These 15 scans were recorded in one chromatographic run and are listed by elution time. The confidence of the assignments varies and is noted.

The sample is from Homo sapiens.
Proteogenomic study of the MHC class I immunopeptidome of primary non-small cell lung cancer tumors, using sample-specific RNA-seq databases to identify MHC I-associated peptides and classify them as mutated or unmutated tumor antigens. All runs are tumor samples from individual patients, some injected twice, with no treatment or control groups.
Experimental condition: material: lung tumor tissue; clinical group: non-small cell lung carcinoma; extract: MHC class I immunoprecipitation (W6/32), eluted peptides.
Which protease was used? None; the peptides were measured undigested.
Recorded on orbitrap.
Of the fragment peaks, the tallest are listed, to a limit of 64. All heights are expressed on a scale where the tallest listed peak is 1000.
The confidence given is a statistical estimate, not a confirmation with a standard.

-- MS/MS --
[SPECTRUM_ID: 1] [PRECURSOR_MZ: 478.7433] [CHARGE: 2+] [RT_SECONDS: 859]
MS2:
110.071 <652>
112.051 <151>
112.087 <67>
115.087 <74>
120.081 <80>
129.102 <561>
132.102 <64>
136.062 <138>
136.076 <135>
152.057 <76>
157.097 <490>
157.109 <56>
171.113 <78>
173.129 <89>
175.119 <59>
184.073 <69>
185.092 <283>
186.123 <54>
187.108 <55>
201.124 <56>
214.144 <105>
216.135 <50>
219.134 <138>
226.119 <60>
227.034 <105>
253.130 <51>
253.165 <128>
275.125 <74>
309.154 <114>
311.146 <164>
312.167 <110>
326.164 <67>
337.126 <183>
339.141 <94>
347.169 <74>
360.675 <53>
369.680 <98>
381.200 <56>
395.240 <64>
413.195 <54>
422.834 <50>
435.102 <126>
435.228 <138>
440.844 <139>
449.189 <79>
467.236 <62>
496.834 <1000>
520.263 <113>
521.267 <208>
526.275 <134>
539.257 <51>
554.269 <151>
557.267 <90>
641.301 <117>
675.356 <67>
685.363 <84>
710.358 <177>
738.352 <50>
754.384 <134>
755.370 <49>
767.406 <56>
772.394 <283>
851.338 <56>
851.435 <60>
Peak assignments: 132.102 y1 +L; 219.134 y2 +S; 557.267 y5 +SNH; 685.363 y6 +K; 772.394 y7 +S; 435.228 y8^2 +P; 185.092 b2 +SP; 738.352 b7; 369.680 b7^2; 413.195 b8^2 +S; 201.124 y2-18; 539.257 y5-18; 754.384 y7-18; 755.370 y7-17; 851.435 y8-18; 360.675 b7-18^2; 157.097 a2; 710.358 a7; 339.141 internal SNH; 467.236 internal KSNH; 110.071 immonium H
Proposed peptides:
#1 SPSKSNHSL: 98%
Monoisotopic mass: 955.4723 Da
Error: -0.3 ppm
From protein: Alpha-protein kinase 2 (ALPK2, Q86TB3)
Order taken from the database: S5-H7

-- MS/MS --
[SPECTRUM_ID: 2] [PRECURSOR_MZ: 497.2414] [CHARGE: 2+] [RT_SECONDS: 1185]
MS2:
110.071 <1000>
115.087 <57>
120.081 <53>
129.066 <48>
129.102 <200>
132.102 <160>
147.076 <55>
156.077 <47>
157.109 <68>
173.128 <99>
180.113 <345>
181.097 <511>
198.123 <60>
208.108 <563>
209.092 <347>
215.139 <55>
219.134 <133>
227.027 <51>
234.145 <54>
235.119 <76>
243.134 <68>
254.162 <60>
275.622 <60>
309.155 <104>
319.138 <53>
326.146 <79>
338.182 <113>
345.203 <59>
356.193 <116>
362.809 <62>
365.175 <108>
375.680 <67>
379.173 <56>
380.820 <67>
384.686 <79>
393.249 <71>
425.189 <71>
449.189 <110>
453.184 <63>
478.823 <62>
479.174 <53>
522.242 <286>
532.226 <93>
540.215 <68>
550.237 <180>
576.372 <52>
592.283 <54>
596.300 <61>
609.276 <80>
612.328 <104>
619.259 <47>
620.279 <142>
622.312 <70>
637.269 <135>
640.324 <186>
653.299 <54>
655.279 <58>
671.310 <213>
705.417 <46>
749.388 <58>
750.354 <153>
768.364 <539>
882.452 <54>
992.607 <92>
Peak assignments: 132.102 y1 +L; 219.134 y2 +S; 356.193 y3 +H; 671.310 y7; 768.364 y8 +P; 384.686 y8^2; 338.182 y3-18; 653.299 y7-18; 750.354 y8-18; 375.680 y8-18^2; 208.108 b2-18; 209.092 b2-17; 620.279 b7-18; 379.173 b8-18^2; 198.123 a2; 309.155 internal PPGG; 326.146 internal PGGN; 550.237 internal PGGNSH; 110.071 immonium H
Proposed peptides:
#1 QPPGGNSHSL: 98%
Monoisotopic mass: 992.4676 Da
Error: +0.7 ppm
From protein: Transmembrane protein 71 (TMEM71, Q6P5X7)
Order taken from the database: Q1-P2, G4-S7

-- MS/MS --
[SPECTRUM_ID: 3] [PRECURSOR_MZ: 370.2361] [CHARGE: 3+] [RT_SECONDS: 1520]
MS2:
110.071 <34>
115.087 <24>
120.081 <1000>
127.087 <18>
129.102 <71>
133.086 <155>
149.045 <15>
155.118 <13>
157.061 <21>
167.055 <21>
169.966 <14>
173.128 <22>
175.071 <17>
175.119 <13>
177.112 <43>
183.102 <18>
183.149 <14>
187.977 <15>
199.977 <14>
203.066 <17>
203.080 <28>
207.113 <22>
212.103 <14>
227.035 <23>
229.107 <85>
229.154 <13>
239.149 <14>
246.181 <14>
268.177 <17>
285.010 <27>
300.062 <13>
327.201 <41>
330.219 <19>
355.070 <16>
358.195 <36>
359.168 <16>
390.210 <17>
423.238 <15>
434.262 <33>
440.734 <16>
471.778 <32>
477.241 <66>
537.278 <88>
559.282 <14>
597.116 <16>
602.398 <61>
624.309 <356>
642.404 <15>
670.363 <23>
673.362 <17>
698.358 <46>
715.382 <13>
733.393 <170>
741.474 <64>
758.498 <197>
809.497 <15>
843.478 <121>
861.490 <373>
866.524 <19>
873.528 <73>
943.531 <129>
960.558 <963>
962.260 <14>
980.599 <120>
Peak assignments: none made
Proposed peptides: no confident match

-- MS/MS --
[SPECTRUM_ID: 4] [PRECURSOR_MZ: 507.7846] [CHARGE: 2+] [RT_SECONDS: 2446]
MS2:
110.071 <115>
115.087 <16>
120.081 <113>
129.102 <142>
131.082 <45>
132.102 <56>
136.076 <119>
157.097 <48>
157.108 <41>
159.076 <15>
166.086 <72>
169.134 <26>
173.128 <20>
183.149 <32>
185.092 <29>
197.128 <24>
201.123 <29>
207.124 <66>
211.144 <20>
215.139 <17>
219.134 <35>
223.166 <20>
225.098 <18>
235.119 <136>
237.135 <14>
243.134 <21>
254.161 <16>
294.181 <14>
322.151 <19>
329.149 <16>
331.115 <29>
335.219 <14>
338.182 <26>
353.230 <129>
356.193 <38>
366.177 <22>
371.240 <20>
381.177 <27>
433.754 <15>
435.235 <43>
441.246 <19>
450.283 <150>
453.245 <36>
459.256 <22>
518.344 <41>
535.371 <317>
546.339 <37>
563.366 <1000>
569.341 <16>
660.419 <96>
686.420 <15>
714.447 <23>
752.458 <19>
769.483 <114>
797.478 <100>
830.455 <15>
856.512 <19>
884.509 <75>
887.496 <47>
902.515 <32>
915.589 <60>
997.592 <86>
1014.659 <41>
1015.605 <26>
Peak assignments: 166.086 y1 +F; 329.149 y2 +Y; 294.181 b6^2; 686.420 b7 +V; 569.341 b6-18; 120.081 immonium F; 136.076 immonium Y
Proposed peptides:
#1 KSSGKVVYF: 35%
#2 none of these: 65%
Looks chimeric with: RPVPLPHSL, charge 2, m/z 508.31; its peaks: 132.102 y1; 219.134 y2; 254.161 b2; 353.230 b3; 356.193 y3; 450.283 b4; 453.245 y4; 563.366 b5; 660.419 b6; 797.478 b7; 884.509 b8

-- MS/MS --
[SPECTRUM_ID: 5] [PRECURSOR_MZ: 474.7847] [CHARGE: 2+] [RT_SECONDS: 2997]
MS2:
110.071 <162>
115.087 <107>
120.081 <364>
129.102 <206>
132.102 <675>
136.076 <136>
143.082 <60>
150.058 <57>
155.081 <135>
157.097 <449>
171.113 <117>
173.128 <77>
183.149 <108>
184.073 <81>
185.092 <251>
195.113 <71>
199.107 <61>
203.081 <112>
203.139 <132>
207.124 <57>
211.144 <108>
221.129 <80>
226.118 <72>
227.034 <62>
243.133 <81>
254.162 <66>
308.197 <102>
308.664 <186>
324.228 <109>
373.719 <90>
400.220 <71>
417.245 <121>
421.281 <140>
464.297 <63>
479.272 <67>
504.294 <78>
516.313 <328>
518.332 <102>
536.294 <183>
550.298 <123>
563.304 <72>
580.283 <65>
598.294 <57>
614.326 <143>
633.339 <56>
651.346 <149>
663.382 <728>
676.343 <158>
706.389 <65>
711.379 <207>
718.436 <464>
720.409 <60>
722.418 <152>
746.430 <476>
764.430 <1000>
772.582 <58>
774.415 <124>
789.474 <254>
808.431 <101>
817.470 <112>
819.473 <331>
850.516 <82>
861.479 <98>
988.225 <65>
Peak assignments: 132.102 y1 +L; 203.139 y2 +A; 254.162 b2 +RP; 479.272 b4 +PQ; 536.294 b5 +G; 746.430 b7 +PL; 373.719 b7^2; 817.470 b8 +A; 308.664 b6-17^2; 718.436 a7; 789.474 a8
Proposed peptides:
#1 RPPQGPLAL: 95%
Monoisotopic mass: 947.5553 Da
Error: -0.4 ppm
From protein: DDB1- and CUL4-associated factor 1 (DCAF1, Q9Y4B6)
Order taken from the database: R1-P2, P3-Q4, P6-L7

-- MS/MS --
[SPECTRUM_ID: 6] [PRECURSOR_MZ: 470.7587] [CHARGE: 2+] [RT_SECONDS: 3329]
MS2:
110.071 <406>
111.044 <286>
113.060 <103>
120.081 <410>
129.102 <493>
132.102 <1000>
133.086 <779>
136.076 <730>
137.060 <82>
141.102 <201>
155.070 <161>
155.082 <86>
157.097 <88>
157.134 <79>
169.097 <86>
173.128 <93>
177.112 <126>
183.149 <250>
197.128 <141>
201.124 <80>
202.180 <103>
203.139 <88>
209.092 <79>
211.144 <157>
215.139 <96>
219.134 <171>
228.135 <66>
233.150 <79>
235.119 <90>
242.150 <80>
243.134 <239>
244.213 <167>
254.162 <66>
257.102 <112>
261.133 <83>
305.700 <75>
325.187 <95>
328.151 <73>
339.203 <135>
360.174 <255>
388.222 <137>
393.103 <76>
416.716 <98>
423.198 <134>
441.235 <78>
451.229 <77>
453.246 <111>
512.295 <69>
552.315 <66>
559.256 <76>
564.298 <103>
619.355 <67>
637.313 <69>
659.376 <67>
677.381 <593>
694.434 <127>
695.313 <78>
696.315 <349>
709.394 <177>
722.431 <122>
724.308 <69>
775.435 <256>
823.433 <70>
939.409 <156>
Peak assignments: 132.102 y1 +L; 203.139 y2 +A; 197.128 b2 +VP; 325.187 b3 +Q; 552.315 b5 +NL; 823.433 y8-18
Proposed peptides:
#1 VPQNLGEAL: 80%
#2 none of these: 20%

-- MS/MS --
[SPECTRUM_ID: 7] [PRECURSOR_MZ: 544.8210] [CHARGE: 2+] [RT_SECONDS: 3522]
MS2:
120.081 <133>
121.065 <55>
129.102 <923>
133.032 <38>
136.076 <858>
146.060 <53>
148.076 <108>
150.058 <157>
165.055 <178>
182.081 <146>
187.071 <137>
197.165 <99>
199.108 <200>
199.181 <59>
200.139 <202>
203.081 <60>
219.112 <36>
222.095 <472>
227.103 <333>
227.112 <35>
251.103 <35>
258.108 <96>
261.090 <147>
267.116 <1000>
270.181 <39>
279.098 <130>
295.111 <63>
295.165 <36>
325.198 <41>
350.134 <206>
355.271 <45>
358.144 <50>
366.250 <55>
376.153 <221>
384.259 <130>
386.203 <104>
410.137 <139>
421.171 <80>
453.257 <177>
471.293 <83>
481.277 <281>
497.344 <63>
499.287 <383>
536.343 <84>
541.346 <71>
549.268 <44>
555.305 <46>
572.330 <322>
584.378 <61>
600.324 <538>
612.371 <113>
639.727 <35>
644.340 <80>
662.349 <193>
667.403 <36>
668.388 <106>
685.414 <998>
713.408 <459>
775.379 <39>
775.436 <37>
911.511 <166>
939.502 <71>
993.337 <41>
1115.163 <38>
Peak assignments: none made
Proposed peptides: none found
Several fragments fit a peptide of similar m/z: RPAQFLPEM, charge 2, m/z 544.78; its peaks: 150.058 y1; 279.098 y2; 325.198 b3; 376.153 y3; 453.257 b4; 600.324 b5; 713.408 b6; 939.502 b8

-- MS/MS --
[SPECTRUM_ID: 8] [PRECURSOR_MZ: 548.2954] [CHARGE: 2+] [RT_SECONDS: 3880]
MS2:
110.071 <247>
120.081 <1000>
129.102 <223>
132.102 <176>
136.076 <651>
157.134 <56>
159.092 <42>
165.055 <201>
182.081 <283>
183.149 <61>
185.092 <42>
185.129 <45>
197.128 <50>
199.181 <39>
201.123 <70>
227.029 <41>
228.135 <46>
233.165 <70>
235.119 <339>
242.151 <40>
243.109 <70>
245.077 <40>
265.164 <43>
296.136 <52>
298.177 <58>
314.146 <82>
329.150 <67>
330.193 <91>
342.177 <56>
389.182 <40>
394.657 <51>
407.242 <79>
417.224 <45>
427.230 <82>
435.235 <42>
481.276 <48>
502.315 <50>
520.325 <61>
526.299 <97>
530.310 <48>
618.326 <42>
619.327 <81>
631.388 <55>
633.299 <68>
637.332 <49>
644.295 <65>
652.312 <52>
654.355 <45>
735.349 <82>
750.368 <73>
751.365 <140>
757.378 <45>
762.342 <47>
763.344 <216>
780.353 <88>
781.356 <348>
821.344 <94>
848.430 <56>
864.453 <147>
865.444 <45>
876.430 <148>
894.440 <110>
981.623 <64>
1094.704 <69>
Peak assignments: 182.081 y1 +Y; 329.150 y2 +F; 185.129 b2 +IA; 427.230 b4 +NQ; 526.299 b5 +V; 654.355 b6 +Q; 894.440 y7-17; 637.332 b6-17; 157.134 a2; 314.146 internal ANQ; 342.177 internal NQV; 120.081 immonium F; 136.076 immonium Y
Proposed peptides:
#1 IANQVQLFY: 95%
Monoisotopic mass: 1094.5760 Da
Error: +0.2 ppm
From protein: ATP synthase mitochondrial F1 complex assembly factor 1 (ATPAF1, Q5TC12)
Order taken from the database: I1-A2, N3-Q4

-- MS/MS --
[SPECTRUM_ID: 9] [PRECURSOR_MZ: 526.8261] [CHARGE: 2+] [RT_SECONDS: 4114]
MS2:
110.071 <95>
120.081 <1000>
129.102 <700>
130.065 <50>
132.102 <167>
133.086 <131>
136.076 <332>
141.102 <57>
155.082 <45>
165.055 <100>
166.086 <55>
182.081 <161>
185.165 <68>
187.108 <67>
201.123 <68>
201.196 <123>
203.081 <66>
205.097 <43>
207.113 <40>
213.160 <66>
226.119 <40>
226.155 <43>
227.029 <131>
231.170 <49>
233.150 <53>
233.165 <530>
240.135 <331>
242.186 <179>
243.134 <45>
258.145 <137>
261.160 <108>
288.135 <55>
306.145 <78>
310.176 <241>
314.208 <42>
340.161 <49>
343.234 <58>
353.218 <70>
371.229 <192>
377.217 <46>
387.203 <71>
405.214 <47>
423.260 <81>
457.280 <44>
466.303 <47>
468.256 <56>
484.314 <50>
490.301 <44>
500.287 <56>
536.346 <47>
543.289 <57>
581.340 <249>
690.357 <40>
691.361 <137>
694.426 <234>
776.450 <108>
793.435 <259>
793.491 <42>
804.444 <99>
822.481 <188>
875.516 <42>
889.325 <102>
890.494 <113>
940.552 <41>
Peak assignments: 132.102 y1 +L; 231.170 y2 +V; 226.155 b2 +KP; 468.256 b4 +QN; 581.340 b5 +L; 694.426 b6 +L; 822.481 b7 +Q; 213.160 y2-18; 226.119 b4-17^2
Proposed peptides:
#1 KPQNLLQVL: 90%
Monoisotopic mass: 1051.6390 Da
Error: -1.3 ppm
From protein: Two pore channel protein 2 (TPCN2, Q8NHX9)
Order taken from the database: K1-P2, Q3-N4

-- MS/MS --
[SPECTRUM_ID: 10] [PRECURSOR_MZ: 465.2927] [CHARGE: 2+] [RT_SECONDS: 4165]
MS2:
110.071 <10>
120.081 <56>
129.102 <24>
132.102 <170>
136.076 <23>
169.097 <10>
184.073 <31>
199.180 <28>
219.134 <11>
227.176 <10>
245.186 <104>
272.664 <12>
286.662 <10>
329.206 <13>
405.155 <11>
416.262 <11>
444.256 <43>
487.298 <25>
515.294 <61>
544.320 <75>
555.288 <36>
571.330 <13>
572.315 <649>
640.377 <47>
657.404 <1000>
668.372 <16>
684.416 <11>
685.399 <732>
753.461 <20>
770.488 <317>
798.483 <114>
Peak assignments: 132.102 y1 +L; 245.186 y2 +L; 444.256 b4; 515.294 b5 +A; 572.315 b6 +G; 286.662 b6^2; 685.399 b7 +L; 798.483 b8 +L; 227.176 y2-18; 555.288 b6-17; 668.372 b7-17; 416.262 a4; 487.298 a5; 544.320 a6; 657.404 a7; 770.488 a8
Proposed peptides:
#1 RSSIAGLLL: 90%
#2 RSVTAGIII: 5%
The evidence is split between these peptides.
Monoisotopic mass: 928.5706 Da
Error: +0.3 ppm
From protein: Plectin (PLEC, Q15149)
Order taken from the database: R1-I4

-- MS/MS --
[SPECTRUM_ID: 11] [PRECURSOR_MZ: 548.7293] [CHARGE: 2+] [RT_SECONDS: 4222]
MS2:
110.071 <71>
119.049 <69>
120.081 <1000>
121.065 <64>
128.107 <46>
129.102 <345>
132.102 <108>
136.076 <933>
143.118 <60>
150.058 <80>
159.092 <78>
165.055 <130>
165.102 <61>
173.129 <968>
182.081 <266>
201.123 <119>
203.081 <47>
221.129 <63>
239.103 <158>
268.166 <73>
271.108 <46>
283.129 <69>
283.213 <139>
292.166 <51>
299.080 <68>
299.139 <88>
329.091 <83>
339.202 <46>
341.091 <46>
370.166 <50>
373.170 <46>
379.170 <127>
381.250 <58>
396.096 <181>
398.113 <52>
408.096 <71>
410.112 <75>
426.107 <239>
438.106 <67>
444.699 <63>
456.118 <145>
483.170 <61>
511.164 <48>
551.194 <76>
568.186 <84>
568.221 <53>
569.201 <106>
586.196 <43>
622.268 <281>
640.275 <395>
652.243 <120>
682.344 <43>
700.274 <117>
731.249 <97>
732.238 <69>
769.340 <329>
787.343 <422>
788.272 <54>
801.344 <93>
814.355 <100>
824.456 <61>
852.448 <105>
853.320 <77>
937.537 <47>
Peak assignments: none made
Proposed peptides: unassigned

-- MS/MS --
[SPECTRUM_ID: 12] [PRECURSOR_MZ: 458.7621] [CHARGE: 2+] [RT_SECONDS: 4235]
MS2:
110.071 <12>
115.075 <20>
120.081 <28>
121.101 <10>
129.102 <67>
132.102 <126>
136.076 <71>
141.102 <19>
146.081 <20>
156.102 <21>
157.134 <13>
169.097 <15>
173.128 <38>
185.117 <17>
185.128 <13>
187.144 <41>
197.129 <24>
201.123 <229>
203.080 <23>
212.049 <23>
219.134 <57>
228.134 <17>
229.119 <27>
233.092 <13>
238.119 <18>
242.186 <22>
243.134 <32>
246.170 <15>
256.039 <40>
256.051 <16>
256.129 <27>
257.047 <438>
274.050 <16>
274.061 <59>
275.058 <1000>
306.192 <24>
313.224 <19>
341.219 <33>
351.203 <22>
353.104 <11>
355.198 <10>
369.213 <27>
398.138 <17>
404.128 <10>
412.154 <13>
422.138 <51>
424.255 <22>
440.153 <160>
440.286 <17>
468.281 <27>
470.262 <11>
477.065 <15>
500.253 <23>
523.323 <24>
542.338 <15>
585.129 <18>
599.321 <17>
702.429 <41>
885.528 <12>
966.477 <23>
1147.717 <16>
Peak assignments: none made
Proposed peptides: not identified

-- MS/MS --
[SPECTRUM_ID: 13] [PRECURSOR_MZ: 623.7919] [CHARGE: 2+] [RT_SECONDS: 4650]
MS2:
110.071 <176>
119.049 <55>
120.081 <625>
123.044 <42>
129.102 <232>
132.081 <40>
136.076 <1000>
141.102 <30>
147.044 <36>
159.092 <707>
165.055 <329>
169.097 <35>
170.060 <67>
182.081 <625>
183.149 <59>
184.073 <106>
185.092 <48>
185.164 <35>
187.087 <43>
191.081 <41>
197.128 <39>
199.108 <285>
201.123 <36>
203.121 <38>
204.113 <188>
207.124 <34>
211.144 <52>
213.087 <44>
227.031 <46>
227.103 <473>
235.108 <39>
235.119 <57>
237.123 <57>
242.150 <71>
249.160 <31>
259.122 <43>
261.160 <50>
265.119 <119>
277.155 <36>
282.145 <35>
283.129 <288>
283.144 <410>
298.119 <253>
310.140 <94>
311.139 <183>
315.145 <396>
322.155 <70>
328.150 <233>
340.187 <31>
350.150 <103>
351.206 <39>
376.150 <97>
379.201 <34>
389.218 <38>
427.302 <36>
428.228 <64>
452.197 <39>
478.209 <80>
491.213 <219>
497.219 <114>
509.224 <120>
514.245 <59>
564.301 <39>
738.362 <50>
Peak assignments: 182.081 y1 +Y; 283.129 y2 +T; 509.224 y4 +PE; 311.139 b2 +FY; 497.219 b3 +W; 738.362 b5 +QL; 265.119 y2-18; 491.213 y4-18; 283.144 a2; 183.149 internal LP-28; 199.108 internal PE-28; 211.144 internal LP; 227.103 internal PE; 242.150 internal QL; 310.140 internal PET-18; 315.145 internal WQ; 322.155 internal YW-28; 328.150 internal PET; 340.187 internal LPE; 350.150 internal YW; 428.228 internal WQL; 478.209 internal YWQ; 120.081 immonium F; 136.076 immonium Y; 159.092 immonium W
Proposed peptides:
#1 FYWQLPETY: 85%
#2 none of these: 15%
Monoisotopic mass: 1245.5706 Da
Error: -1.1 ppm
From protein: Basement membrane-specific heparan sulfate proteoglycan core protein (HSPG2, P98160)
Order taken from the database: F1-Y2, Q4-L5, P6-E7

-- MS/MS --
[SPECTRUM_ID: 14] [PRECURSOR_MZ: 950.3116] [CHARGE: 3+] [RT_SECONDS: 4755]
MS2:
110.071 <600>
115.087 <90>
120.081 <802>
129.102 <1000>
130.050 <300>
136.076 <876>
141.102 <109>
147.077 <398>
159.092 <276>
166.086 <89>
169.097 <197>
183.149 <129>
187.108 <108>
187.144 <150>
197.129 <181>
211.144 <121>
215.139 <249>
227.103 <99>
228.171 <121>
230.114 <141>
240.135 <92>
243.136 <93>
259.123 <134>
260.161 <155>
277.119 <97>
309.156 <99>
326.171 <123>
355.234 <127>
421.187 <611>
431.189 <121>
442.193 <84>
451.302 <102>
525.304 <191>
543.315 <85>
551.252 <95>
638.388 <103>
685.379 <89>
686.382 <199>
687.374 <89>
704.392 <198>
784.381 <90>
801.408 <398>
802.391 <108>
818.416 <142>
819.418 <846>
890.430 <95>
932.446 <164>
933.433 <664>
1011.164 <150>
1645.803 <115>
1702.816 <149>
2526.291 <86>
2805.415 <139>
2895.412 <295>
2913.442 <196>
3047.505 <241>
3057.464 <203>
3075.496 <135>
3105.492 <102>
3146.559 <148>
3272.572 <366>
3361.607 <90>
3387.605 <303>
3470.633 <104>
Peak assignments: none made
Proposed peptides: unknown

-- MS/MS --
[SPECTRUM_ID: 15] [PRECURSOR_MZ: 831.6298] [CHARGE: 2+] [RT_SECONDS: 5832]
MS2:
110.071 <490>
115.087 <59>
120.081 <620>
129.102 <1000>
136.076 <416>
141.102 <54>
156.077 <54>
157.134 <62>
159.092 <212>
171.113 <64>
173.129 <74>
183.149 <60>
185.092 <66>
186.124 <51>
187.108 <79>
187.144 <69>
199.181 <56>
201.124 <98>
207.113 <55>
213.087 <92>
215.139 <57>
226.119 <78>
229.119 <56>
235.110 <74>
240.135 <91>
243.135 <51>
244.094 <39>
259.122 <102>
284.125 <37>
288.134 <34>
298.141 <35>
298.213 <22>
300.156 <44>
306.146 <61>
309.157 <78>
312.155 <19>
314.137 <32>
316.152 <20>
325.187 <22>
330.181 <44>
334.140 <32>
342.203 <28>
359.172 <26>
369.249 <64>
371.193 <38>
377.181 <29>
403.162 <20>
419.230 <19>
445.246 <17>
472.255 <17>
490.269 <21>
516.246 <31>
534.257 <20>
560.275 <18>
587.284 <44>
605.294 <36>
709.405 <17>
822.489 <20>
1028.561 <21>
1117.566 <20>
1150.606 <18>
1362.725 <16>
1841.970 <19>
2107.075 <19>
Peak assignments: none made
Proposed peptides: unidentified